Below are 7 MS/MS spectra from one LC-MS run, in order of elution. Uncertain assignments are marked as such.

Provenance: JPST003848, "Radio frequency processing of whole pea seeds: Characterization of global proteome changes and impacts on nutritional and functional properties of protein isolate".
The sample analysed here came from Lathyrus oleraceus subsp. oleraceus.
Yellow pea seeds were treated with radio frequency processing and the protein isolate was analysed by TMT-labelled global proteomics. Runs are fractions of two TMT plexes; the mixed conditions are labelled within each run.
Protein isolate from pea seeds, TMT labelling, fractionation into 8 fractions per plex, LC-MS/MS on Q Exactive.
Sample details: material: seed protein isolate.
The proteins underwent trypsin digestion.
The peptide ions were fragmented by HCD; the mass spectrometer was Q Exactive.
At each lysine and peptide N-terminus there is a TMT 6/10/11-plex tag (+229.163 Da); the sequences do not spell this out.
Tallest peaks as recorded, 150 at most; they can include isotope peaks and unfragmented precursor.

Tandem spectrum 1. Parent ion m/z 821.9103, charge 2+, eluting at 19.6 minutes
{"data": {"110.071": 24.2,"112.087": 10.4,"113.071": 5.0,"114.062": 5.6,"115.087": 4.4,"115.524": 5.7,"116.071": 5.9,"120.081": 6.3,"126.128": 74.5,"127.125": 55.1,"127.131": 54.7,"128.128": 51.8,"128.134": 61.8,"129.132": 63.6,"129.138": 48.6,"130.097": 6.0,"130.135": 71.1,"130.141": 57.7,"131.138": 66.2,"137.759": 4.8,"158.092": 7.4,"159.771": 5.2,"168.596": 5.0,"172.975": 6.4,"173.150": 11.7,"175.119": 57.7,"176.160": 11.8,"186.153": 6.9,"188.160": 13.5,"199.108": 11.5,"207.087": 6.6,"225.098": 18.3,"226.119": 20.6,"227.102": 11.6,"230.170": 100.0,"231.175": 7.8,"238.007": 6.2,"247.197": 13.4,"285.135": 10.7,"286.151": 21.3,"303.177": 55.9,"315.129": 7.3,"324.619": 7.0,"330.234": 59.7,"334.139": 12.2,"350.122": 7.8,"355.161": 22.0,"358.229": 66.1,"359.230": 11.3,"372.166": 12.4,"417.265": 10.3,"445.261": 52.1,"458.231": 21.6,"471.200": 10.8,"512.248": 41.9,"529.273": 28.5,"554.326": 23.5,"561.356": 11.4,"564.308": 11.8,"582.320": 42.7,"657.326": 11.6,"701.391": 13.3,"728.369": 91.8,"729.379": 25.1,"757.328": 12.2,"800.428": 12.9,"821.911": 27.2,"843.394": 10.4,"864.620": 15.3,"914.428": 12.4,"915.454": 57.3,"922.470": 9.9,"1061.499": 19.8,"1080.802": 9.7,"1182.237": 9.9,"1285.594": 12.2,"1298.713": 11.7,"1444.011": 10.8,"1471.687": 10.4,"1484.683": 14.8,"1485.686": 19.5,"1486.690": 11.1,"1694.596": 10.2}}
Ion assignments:
175.12,y1 +R
303.18,y2 +Q
529.27,y4 +PQ(deam)
657.33,y5 +Q
728.37,y6 +A
843.39,y7 +D
914.43,y8 +A
1061.50,y9 +F
1285.59,y11 +SH
358.23,b1 +Q
445.26,b2 +S
582.32,b3 +H
800.43,b5 +FA
915.45,b6 +D
458.23,b6^2+
158.09,y1-NH3
286.15,y2-NH3
512.25,y4-NH3
564.31,b3-H2O
330.23,a1
417.27,a2
554.33,a3
821.91,precursor^2+
199.11,internal PQ(deam)-CO
207.09,internal SH-H2O
225.10,internal SH
226.12,internal QP
227.10,internal PQ(deam)
285.14,internal HF
315.13,internal DAQ
334.14,internal FAD
355.16,internal QPQ(deam)
372.17,internal SHF
471.20,internal HFAD
110.07,imm H
112.09,imm R-NH3
120.08,imm F
230.17,cleaved tag
126.13,tag reporter
127.13,tag reporter
127.13,tag reporter
128.13,tag reporter
128.13,tag reporter
129.13,tag reporter
129.14,tag reporter
130.14,tag reporter
130.14,tag reporter
131.14,tag reporter
231.18,cleaved tag isotope
359.23,b1 isotope
Interpretation: QSHFADAQPQ(deam)QR (prob. 0.95)
Formula: C67[13C]4H108N21[15N]O23 | Mass error: -0.1 ppm

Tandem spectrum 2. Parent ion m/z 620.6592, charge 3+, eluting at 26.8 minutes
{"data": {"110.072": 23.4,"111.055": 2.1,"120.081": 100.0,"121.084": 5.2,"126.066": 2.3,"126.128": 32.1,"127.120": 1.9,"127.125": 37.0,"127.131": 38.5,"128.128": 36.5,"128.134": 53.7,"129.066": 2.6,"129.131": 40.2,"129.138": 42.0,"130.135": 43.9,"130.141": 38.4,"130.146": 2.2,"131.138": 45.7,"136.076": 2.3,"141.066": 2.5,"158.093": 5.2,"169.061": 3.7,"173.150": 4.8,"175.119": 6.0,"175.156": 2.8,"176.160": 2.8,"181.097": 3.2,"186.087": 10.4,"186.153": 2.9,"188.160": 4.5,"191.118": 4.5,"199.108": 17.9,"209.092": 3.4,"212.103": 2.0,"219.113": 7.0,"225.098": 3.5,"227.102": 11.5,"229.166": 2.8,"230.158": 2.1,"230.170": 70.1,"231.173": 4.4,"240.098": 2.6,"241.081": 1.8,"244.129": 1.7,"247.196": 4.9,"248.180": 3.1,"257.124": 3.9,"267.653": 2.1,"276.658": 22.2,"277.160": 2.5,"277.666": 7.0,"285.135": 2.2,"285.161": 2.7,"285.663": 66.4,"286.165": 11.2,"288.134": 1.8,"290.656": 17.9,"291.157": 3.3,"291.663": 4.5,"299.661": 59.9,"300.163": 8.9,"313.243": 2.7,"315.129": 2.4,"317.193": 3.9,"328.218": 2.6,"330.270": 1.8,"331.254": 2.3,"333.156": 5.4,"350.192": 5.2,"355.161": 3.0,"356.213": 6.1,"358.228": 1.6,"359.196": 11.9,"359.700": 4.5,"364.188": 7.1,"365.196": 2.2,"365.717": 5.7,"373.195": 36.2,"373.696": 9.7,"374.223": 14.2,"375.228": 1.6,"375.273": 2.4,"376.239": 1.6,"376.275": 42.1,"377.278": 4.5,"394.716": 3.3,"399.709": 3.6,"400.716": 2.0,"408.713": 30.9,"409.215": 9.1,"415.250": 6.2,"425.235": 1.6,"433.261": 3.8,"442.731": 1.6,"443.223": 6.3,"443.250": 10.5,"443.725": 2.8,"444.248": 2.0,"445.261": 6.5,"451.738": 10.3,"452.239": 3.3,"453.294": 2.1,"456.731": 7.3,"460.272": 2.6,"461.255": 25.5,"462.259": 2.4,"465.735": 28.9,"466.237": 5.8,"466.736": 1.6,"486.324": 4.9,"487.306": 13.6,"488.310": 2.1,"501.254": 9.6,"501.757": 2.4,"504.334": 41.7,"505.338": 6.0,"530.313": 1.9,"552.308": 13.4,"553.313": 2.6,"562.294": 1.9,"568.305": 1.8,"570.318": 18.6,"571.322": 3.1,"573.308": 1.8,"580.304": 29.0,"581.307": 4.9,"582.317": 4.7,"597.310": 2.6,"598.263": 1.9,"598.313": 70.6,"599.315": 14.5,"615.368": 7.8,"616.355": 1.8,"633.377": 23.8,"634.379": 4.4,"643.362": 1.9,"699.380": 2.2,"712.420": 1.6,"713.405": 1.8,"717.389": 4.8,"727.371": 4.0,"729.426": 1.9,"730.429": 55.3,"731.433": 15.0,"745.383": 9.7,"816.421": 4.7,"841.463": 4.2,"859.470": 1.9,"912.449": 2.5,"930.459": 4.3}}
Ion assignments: nothing assigned
Interpretation: no confident match

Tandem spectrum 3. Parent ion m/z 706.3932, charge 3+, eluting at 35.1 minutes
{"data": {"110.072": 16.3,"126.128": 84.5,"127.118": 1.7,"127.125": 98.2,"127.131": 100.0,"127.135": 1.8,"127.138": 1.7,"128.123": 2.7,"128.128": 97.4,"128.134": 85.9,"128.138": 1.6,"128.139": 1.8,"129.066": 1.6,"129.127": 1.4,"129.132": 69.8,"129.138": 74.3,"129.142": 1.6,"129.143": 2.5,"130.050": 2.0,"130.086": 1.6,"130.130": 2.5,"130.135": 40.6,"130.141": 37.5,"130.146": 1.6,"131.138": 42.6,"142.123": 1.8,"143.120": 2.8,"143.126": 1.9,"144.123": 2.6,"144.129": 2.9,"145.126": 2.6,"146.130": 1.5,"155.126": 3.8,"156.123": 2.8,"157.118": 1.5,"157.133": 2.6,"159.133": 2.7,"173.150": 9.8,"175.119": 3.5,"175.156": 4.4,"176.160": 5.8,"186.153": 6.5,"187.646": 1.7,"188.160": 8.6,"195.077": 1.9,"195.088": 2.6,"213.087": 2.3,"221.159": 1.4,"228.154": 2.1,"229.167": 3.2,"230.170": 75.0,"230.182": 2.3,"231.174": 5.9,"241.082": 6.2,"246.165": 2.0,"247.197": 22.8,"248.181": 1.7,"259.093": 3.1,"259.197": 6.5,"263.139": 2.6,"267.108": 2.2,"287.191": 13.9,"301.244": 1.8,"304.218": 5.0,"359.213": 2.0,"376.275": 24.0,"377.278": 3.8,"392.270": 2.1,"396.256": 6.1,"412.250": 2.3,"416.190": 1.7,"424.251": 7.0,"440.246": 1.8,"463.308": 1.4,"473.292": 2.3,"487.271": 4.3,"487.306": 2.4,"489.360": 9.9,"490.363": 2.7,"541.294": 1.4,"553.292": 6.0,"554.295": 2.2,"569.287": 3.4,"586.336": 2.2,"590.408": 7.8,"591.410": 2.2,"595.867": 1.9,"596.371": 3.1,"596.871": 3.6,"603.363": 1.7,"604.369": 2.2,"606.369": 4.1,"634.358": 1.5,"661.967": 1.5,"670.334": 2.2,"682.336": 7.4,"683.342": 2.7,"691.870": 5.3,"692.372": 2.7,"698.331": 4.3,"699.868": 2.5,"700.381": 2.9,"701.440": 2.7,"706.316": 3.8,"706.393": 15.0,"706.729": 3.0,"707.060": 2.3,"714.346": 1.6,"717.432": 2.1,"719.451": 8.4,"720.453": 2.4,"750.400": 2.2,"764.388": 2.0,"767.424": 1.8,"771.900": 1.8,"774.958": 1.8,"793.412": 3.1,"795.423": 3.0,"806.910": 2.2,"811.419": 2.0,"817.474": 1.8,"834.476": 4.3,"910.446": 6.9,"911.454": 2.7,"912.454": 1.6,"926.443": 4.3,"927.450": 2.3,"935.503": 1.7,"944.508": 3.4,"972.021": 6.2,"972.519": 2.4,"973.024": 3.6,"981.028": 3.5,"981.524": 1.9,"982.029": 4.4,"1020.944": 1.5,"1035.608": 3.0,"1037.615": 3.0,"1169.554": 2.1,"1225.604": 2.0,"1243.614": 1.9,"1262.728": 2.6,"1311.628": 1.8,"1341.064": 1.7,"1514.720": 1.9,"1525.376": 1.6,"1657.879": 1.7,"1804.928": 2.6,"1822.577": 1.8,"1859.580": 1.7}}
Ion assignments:
376.28,y1 +K
489.36,y2 +L
590.41,y3 +T
719.45,y4 +E
834.48,y5 +D
596.37,y6^2+ +K
287.19,b1 +G
440.25,b2 +H(ox)
569.29,b3 +E
698.33,b4 +E
811.42,b5 +I
926.44,b6 +D
699.87,b8^2+ +KD
764.39,b9^2+ +E
701.44,y4-H2O
793.41,b5-H2O
259.20,a1
412.25,a2
541.29,a3
670.33,a4
706.39,precursor^3+
110.07,imm H
230.17,cleaved tag
126.13,tag reporter
127.12,tag reporter
127.13,tag reporter
127.13,tag reporter
127.14,tag reporter
127.14,tag reporter
128.12,tag reporter
128.13,tag reporter
128.13,tag reporter
128.14,tag reporter
128.14,tag reporter
129.13,tag reporter
129.13,tag reporter
129.14,tag reporter
129.14,tag reporter
129.14,tag reporter
130.13,tag reporter
130.14,tag reporter
130.14,tag reporter
130.15,tag reporter
131.14,tag reporter
231.17,cleaved tag isotope
377.28,y1 isotope
490.36,y2 isotope
591.41,y3 isotope
596.87,y6^2+ isotope
706.73,precursor^3+ isotope
707.06,precursor^3+ 2nd isotope
720.45,y4 isotope
927.45,b6 isotope
Interpretation: GH(ox)EEIDKDETLK (prob. 0.65)

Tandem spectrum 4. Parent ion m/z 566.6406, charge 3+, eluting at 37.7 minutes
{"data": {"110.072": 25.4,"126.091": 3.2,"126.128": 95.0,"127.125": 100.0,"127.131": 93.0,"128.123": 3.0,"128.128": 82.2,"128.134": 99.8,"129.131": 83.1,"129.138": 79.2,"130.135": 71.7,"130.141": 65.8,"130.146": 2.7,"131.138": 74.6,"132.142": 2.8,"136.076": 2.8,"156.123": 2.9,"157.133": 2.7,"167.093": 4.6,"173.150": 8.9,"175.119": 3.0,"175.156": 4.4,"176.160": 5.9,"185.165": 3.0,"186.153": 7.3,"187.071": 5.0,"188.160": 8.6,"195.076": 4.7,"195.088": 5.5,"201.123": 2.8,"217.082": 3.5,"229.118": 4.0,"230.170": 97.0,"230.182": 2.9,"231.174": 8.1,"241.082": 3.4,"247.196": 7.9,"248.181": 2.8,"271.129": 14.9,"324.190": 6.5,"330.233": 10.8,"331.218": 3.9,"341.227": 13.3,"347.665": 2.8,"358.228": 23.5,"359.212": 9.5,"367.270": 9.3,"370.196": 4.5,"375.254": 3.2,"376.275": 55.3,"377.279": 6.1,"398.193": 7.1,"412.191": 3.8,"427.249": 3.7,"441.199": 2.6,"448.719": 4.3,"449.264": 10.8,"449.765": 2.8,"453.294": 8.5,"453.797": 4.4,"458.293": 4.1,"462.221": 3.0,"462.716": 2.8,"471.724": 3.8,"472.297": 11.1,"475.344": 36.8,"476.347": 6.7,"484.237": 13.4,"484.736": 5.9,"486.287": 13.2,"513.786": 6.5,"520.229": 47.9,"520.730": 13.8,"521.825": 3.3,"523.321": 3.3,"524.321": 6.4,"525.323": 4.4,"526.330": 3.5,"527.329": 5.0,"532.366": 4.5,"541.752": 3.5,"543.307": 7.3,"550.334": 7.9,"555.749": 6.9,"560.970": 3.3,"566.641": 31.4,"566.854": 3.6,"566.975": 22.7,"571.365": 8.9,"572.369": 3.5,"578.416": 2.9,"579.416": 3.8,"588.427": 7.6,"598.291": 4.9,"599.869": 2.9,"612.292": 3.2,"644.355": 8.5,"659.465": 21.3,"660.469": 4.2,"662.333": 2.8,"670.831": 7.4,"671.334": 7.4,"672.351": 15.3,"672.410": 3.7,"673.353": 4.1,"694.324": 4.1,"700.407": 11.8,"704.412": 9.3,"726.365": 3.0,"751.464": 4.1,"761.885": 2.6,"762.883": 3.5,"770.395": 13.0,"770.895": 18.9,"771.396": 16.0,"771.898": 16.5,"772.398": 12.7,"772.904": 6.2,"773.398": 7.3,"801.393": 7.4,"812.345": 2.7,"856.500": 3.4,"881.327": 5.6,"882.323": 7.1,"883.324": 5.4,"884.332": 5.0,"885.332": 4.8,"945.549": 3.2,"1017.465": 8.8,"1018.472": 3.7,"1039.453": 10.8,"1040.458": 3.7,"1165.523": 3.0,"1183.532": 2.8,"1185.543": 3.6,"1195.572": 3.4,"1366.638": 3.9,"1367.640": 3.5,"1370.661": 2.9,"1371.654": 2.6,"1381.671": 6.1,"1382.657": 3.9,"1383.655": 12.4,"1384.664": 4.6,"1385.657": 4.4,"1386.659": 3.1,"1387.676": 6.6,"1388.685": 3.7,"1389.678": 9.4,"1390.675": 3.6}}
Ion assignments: nothing assigned
Interpretation: no reliable match

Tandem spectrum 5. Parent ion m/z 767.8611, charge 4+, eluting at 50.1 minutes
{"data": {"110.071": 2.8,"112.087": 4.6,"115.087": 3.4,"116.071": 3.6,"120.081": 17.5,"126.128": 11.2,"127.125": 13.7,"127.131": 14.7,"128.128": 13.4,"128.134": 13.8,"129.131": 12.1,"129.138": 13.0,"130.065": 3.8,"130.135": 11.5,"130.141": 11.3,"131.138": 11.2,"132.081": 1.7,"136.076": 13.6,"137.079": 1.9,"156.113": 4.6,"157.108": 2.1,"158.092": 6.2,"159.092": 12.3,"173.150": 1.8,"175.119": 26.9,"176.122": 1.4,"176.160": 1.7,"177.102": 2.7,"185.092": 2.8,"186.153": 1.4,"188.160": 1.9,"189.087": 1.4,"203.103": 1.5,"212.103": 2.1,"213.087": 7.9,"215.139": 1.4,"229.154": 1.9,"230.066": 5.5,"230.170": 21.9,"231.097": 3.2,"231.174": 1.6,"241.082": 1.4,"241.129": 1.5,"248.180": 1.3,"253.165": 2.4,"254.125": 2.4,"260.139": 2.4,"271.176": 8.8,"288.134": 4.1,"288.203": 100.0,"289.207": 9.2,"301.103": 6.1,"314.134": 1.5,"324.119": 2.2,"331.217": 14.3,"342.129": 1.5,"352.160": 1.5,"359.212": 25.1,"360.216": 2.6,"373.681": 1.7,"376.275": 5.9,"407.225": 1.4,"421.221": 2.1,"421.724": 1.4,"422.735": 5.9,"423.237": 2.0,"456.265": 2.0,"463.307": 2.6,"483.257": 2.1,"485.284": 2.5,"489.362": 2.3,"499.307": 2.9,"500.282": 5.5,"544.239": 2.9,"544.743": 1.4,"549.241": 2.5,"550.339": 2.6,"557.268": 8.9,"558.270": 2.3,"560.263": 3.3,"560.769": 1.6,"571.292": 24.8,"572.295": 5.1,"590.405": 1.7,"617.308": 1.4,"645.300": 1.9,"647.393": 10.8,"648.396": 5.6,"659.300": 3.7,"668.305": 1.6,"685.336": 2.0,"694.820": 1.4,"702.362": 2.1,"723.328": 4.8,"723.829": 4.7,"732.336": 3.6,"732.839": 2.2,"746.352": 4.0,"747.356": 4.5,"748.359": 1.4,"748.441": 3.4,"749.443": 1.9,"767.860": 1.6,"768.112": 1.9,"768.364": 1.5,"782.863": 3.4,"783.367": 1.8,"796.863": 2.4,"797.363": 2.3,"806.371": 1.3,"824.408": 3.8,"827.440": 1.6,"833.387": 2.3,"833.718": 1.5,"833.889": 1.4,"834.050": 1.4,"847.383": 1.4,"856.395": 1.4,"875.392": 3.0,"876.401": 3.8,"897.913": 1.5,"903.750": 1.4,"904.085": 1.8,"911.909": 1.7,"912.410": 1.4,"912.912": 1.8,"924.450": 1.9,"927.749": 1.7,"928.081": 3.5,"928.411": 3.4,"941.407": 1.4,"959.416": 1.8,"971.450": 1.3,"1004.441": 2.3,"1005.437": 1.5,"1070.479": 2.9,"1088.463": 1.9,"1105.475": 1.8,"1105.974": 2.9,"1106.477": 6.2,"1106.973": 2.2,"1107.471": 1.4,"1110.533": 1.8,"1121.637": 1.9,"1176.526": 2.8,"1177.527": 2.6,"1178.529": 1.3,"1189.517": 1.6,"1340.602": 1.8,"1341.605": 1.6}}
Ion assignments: nothing assigned
Interpretation: no confident match

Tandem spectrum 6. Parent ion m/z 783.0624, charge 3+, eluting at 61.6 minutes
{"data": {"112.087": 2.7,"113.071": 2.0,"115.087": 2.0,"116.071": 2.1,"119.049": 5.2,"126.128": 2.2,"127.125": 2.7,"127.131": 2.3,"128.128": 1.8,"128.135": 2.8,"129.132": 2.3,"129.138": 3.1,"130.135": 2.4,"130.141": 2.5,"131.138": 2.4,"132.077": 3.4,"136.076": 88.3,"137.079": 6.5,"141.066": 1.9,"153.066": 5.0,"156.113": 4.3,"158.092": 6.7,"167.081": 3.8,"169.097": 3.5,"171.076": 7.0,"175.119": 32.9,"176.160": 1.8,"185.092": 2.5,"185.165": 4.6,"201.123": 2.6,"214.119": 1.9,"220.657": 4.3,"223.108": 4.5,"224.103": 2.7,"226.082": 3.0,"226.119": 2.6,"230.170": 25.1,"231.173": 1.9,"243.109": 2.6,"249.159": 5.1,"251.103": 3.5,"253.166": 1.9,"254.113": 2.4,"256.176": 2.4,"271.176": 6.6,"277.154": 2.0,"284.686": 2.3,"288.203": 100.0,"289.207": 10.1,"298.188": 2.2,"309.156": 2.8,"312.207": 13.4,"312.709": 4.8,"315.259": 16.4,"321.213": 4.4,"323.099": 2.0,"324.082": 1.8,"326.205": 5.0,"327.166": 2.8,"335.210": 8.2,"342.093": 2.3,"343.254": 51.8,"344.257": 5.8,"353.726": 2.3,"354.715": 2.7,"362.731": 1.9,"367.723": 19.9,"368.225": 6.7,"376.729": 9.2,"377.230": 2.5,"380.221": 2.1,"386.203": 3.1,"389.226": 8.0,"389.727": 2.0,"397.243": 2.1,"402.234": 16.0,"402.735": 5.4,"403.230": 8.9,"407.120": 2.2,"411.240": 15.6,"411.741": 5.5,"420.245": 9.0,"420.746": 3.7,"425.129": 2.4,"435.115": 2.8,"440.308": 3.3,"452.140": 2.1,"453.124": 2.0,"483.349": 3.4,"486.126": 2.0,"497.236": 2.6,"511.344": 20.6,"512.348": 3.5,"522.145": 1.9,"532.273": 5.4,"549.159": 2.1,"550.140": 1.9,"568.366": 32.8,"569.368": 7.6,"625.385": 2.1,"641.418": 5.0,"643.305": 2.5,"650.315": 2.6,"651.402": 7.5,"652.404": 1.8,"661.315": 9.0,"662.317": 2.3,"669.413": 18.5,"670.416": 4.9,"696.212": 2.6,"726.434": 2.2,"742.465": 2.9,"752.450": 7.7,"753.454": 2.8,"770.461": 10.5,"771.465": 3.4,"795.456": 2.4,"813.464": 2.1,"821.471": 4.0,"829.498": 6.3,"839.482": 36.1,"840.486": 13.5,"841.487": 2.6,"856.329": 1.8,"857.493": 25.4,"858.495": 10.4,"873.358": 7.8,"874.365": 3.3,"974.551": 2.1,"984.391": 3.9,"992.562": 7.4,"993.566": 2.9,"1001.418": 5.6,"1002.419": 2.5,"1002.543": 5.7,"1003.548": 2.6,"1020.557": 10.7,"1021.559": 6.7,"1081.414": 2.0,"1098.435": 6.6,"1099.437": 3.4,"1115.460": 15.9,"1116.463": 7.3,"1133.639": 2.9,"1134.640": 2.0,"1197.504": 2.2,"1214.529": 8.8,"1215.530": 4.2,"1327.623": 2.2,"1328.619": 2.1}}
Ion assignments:
175.12,y1 +R
288.20,y2 +L
403.23,y3 +D
532.27,y4 +E
661.32,y5 +E
873.36,y7 +D(-h2o)D
1001.42,y8 +Q
1115.46,y9 +N
1214.53,y10 +V
1327.62,y11 +L
343.25,b1 +I
440.31,b2 +P
511.34,b3 +A
568.37,b4 +G
669.41,b5 +T
770.46,b6 +T
857.49,b7 +S
1020.56,b8 +Y
1133.64,b9 +L
158.09,y1-NH3
271.18,y2-NH3
386.20,y3-NH3
643.31,y5-H2O
856.33,y7-NH3
984.39,y8-NH3
1098.44,y9-NH3
1197.50,y10-NH3
651.40,b5-H2O
752.45,b6-H2O
839.48,b7-H2O
1002.54,b8-H2O
315.26,a1
483.35,a3
641.42,a5
742.47,a6
829.50,a7
992.56,a8
169.10,internal PA
214.12,internal VN
223.11,internal SY-CO
226.08,internal QD(-h2o)
226.12,internal PAG
243.11,internal NQ
249.16,internal YL-CO
251.10,internal SY
277.15,internal YL
324.08,internal D(-h2o)DE-H2O
327.17,internal PAGT
342.09,internal D(-h2o)DE
112.09,imm R-NH3
136.08,imm Y
230.17,cleaved tag
126.13,tag reporter
127.13,tag reporter
127.13,tag reporter
128.13,tag reporter
128.14,tag reporter
129.13,tag reporter
129.14,tag reporter
130.14,tag reporter
130.14,tag reporter
131.14,tag reporter
137.08,imm Y isotope
231.17,cleaved tag isotope
289.21,y2 isotope
344.26,b1 isotope
512.35,b3 isotope
569.37,b4 isotope
652.40,b5-H2O isotope
662.32,y5 isotope
670.42,b5 isotope
753.45,b6-H2O isotope
771.47,b6 isotope
840.49,b7-H2O isotope
841.49,b7-H2O 2nd isotope
858.50,b7 isotope
874.37,y7 isotope
993.57,a8 isotope
1002.42,y8 isotope
1003.55,b8-H2O isotope
1021.56,b8 isotope
1099.44,y9-NH3 isotope
1116.46,y9 isotope
1134.64,b9 isotope
1215.53,y10 isotope
1328.62,y11 isotope
Interpretation: IPAGTTSYLVNQD(-h2o)DEEDLR (prob. 0.30); LPAGTTSYLVNQD(-h2o)DEEDLR (prob. 0.30); IPAGTTSYLVNQDD(-h2o)EEDLR (prob. 0.30)

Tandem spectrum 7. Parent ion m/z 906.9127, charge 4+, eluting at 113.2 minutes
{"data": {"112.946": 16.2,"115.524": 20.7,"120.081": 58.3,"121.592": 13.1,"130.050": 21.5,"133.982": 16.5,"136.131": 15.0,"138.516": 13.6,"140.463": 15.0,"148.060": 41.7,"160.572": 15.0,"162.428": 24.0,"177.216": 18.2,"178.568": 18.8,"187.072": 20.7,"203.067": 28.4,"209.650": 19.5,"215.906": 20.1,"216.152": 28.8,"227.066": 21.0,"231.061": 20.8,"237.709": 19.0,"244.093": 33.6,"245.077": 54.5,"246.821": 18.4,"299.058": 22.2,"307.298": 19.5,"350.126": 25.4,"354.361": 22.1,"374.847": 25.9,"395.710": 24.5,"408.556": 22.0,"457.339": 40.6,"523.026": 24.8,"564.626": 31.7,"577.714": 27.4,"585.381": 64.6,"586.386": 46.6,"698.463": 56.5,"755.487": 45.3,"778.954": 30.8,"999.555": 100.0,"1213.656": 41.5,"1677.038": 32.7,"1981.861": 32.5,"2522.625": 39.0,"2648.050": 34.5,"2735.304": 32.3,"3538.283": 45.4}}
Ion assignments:
148.06,y1 +E
585.38,b3 +LLE
698.46,b4 +L
755.49,b5 +G
999.56,b7 +ED
1213.66,b9 +VD
130.05,y1-H2O
245.08,y2-H2O
244.09,internal DAG
120.08,imm F
586.39,b3 isotope
Interpretation: LLELGEDVDQLLEGIGDDAGAAEGFEDEDDDE via the M+2 peak (prob. 0.60)